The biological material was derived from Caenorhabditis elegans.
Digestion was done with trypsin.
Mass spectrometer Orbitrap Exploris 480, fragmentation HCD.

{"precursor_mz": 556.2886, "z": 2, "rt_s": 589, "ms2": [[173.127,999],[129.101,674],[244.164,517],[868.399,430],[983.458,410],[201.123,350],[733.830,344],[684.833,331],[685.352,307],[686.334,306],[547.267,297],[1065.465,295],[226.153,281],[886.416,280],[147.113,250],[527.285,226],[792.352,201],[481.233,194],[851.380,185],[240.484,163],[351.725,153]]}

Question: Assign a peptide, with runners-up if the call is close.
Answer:
  KPAEPSEEPK	90%

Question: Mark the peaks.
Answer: 129.101 (y1-H2O), 244.164 (y2), 868.399 (b8), 983.458 (y9), 686.334 (y6), 547.267 (p-H2O++), 226.153 (b2), 886.416 (y8), 147.113 (y1), 851.380 (b8-NH3)

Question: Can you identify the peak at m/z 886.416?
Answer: Ion: y8. m/z: 886.416. Corresponds to the last 8 residues (AEPSEEPK), charge 1+.

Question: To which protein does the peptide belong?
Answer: Nuclear pore complex protein npp-16 (npp-16, Q7K6X4), residues 250 to 259.